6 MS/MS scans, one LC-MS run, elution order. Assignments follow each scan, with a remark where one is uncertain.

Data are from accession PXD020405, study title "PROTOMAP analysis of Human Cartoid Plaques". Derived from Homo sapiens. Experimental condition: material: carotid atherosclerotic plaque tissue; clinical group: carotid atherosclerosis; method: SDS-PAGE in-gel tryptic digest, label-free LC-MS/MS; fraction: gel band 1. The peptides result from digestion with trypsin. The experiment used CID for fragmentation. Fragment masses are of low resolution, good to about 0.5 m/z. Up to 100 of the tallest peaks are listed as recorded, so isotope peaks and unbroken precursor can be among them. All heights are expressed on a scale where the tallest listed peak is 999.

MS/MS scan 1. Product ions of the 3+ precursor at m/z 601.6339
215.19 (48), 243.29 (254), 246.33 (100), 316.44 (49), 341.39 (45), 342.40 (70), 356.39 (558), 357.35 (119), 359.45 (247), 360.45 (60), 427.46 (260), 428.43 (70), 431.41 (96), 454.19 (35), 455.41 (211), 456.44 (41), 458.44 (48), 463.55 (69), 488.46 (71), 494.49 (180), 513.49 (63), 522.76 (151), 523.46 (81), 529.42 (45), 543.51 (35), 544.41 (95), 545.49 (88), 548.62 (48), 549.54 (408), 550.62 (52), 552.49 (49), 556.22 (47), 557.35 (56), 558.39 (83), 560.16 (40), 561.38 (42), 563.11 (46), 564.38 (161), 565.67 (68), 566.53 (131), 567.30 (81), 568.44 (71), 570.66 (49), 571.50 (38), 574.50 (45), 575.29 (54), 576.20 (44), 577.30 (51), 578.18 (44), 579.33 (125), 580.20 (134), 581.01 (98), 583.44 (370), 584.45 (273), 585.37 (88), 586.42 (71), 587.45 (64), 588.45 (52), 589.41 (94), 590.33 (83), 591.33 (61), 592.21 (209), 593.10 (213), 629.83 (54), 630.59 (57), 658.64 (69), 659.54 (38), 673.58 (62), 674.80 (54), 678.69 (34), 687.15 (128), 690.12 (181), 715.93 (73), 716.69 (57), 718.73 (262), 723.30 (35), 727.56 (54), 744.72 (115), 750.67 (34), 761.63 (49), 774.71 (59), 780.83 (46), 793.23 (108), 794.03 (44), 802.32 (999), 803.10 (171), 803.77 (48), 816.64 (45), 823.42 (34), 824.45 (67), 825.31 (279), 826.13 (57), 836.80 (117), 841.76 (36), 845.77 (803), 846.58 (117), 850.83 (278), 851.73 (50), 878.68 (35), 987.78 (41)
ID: LSDDNTIGKE[Carbamidomethyl]EIQQR [0.50] or LSD[Carbamidomethyl]DNTIGKEEIQQR [0.05] or LSDDNTIGKEE[Carbamidomethyl]IQQR [0.05] or LSDDNTIGK[Carbamidomethyl]EEIQQR [0.05] or none of these [0.35]
The site of the modification is ambiguous.
Measured neutral mass: 1801.880 Da
Fragment matches under the best match:
  544.41 y4+
  494.49 y7++
  522.76 y8++
  579.33 y9++
  744.72 y12++
  802.32 y13++
  845.77 y14++
  431.41 y3+ or b4+
  687.15 y11++ or b12++

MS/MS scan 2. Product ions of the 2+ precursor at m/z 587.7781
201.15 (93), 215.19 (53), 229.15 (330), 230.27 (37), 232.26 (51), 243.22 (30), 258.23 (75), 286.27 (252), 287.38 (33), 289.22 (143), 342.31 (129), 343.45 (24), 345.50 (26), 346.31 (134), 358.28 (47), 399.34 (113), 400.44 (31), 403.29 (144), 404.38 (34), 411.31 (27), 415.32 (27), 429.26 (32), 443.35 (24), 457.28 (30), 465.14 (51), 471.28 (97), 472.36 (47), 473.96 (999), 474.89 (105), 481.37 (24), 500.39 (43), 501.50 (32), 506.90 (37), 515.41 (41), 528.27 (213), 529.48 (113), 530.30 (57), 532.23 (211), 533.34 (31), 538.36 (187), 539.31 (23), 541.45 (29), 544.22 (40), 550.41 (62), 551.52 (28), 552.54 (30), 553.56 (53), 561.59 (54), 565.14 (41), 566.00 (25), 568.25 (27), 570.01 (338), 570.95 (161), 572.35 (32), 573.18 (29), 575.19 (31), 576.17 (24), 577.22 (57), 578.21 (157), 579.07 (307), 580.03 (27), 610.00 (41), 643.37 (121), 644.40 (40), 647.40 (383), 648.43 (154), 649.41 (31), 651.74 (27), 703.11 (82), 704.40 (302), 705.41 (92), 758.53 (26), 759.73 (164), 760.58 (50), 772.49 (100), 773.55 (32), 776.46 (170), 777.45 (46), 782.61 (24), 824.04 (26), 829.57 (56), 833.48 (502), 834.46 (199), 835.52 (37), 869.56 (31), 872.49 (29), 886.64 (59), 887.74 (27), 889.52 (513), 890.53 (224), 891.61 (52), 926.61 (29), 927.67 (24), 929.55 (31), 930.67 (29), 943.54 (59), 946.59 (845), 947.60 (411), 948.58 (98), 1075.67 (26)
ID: VELE[Carbamidomethyl]DWNGR [0.45] or VELED[Carbamidomethyl]WNGR [0.20] or none of these [0.35]
The site of the modification is ambiguous.
Measured neutral mass: 1173.542 Da
Fragment matches under the best match:
  232.26 y2+
  346.31 y3+
  532.23 y4+
  647.40 y5+
  833.48 y6+
  946.59 y7+
  473.96 y7++
  1075.67 y8+
  538.36 y8++
  229.15 b2+
  342.31 b3+
  528.27 b4+
  643.37 b5+
  829.57 b6+
  943.54 b7+
  215.19 y2-NH3+
  929.55 y7-NH3+
  201.15 a2+
  500.39 a4+
  579.07 precursor-H2O++
  533.34 y4+ iso1
  644.40 b5+ iso1
  648.43 y5+ iso1
  834.46 y6+ iso1
  947.60 y7+ iso1

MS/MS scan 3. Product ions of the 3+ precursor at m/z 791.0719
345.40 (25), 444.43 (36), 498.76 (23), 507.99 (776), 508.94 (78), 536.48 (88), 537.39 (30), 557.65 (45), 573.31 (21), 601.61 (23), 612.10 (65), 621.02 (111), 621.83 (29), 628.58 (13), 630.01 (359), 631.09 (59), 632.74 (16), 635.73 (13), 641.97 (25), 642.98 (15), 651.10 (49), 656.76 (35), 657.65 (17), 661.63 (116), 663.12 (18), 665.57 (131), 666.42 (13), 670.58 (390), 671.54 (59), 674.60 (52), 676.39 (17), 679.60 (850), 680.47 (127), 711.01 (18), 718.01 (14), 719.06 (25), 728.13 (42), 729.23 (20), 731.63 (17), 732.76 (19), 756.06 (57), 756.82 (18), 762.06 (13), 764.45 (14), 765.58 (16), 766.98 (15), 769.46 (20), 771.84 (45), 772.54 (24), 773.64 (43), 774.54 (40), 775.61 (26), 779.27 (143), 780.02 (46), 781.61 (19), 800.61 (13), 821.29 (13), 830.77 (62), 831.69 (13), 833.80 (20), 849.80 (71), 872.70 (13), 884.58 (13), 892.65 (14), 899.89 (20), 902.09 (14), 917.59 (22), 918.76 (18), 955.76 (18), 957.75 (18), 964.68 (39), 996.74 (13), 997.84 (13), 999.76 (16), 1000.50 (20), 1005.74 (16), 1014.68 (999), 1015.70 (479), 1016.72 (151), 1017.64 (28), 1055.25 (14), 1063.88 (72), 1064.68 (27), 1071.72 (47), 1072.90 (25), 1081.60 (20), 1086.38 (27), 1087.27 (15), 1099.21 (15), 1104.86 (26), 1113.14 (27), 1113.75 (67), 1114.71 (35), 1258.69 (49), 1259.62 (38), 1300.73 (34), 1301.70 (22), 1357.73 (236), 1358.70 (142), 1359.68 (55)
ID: unidentified
Measured neutral mass: 2370.194 Da

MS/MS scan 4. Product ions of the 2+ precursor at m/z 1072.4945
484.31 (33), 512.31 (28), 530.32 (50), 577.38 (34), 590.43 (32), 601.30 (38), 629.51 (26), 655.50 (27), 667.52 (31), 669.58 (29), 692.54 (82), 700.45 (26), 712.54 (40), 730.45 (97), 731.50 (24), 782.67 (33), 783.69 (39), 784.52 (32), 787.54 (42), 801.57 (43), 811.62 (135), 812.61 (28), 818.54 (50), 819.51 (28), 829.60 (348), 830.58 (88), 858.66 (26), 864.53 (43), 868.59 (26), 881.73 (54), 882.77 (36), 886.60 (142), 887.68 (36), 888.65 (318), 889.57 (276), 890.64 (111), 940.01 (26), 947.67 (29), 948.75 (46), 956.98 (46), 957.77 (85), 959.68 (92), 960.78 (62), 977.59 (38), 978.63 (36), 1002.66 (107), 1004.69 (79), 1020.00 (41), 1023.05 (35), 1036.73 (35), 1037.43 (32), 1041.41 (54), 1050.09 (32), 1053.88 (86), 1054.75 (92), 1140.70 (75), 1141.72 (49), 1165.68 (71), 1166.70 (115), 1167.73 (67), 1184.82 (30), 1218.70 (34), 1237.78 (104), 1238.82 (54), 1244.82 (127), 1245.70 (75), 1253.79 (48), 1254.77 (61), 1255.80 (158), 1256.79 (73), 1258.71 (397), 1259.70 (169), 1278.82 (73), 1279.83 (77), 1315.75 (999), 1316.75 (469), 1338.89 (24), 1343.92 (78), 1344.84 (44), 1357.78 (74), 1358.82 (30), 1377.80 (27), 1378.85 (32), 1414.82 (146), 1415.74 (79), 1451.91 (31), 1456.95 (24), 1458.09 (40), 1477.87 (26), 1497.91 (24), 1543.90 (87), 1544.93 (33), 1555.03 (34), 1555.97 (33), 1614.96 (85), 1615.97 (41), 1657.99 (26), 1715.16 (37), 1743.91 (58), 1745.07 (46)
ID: GPFVEAEVPDVDLE[Carbamidomethyl]C[Carbamidomethyl]PDAK [0.45] or GPFVEAEVPDVDLEC[Carbamidomethyl]PD[Carbamidomethyl]AK [0.30] or none of these [0.25]
The site of the modification is ambiguous.
Measured neutral mass: 2142.974 Da
Fragment matches under the best match:
  590.43 y5+
  889.57 y7+
  1004.69 y8+
  1218.70 y10+
  1315.75 y11+
  1414.82 y12+
  1543.90 y13+
  1614.96 y14+
  1743.91 y15+
  730.45 b7+
  829.60 b8+
  1140.70 b11+
  1255.80 b12+
  1555.03 b14+
  712.54 b7-H2O+
  811.62 b8-H2O+
  1237.78 b12-H2O+
  801.57 a8+
  731.50 b7+ iso1
  812.61 b8-H2O+ iso1
  830.58 b8+ iso1
  890.64 y7+ iso1
  1141.72 b11+ iso1
  1238.82 b12-H2O+ iso1
  1256.79 b12+ iso1
  1316.75 y11+ iso1
  1415.74 y12+ iso1
  1544.93 y13+ iso1
  1555.97 b14+ iso1
  1615.97 y14+ iso1
  1745.07 y15+ iso1

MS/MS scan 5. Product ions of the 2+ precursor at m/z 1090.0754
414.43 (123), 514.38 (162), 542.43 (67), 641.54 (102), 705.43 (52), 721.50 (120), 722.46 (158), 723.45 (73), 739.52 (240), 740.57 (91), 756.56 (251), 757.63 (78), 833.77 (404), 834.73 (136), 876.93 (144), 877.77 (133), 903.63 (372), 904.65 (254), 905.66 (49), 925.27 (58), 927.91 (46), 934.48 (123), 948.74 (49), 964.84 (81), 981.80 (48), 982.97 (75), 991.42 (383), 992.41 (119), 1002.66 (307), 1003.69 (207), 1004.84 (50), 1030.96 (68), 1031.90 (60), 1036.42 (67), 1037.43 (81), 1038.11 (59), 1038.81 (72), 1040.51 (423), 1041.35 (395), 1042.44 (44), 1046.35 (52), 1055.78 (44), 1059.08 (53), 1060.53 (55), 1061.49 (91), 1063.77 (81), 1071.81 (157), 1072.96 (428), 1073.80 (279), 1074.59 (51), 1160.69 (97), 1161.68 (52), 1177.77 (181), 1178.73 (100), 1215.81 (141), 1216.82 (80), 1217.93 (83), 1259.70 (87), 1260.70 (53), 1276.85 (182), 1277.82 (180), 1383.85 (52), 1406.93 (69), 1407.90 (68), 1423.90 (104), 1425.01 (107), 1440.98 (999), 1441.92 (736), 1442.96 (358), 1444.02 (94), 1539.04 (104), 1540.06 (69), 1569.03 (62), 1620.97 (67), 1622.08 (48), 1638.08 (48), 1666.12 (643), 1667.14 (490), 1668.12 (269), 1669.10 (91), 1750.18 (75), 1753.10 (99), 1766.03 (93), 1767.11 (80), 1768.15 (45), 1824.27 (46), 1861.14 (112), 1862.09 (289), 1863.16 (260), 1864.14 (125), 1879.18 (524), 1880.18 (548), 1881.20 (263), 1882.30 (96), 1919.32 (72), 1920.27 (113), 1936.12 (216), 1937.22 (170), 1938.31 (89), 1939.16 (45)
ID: no confident match
Measured neutral mass: 2178.136 Da

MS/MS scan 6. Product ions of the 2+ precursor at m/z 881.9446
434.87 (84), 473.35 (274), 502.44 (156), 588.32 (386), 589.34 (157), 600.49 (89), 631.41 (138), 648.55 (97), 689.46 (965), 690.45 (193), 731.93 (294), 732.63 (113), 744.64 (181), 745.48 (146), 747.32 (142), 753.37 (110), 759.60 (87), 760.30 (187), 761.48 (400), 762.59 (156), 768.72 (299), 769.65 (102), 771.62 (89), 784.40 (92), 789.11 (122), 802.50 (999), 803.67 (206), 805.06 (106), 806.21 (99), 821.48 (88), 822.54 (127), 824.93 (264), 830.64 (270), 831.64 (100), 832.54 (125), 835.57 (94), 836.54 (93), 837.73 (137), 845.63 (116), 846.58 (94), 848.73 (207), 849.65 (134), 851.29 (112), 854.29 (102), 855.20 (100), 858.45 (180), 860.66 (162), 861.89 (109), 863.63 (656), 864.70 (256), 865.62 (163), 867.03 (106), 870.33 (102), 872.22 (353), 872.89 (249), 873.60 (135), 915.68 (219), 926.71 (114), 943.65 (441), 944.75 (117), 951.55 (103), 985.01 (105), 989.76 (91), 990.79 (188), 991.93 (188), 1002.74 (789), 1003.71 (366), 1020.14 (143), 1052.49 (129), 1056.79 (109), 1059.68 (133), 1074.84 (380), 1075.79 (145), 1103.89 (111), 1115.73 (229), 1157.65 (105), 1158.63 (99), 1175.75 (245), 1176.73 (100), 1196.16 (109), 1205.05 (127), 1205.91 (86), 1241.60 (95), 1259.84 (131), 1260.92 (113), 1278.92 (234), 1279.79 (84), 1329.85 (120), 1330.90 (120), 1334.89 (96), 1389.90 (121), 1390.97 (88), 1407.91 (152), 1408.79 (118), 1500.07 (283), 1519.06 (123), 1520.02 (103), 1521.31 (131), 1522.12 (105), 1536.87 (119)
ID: NIQEYLSILTD[Carbamidomethyl]PDGK [0.40] or NIQEYLSILTDPD[Carbamidomethyl]GK [0.35] or none of these [0.25]
The site of the modification is ambiguous.
Measured neutral mass: 1761.875 Da
Fragment matches under the best match:
  588.32 y5+
  689.46 y6+
  802.50 y7+
  915.68 y8+
  1002.74 y9+
  1115.73 y10+
  1278.92 y11+
  1407.91 y12+
  768.72 y13++
  648.55 b5+
  761.48 b6+
  1074.84 b9+
  1175.75 b10+
  631.41 b5-NH3+
  744.64 b6-NH3+
  830.64 b7-H2O+
  943.65 b8-H2O+
  1056.79 b9-H2O+
  1329.85 b11-H2O+
  589.34 y5+ iso1
  690.45 y6+ iso1
  762.59 b6+ iso1
  803.67 y7+ iso1
  831.64 b7-H2O+ iso1
  944.75 b8-H2O+ iso1
  1003.71 y9+ iso1
  1075.79 b9+ iso1
  1176.73 b10+ iso1
  1279.79 y11+ iso1
  1330.90 b11-H2O+ iso1
  1408.79 y12+ iso1